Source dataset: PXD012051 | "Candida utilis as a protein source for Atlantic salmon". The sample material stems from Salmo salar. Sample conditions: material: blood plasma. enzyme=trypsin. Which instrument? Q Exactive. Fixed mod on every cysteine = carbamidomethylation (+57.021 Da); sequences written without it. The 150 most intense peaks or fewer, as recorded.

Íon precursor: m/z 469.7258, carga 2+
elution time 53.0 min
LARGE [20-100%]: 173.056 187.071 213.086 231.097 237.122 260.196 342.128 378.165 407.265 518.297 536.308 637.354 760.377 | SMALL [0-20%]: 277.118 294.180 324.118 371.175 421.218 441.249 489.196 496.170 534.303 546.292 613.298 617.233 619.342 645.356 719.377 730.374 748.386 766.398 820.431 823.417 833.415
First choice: DGETEFLK
How sure: 99%
Alternative assignments: none found
Monoisotopic mass: 937.4393 Da
Share of listed intensity explained: 76%
Cleavages seen: 6 of 7
Taxon: Salmo salar
Residues whose order the peaks leave open: L7-K8
Peak labels:
260.196,y2 +LK
407.265,y3 +F
536.308,y4 +E
637.354,y5 +T
766.398,y6 +E
823.417,y7 +G
173.056,b2 +DG
518.297,y4-H2O
619.342,y5-H2O
748.386,y6-H2O
187.071,internal GE
213.086,internal ET-H2O
231.097,internal ET
277.118,internal EF
378.165,internal TEF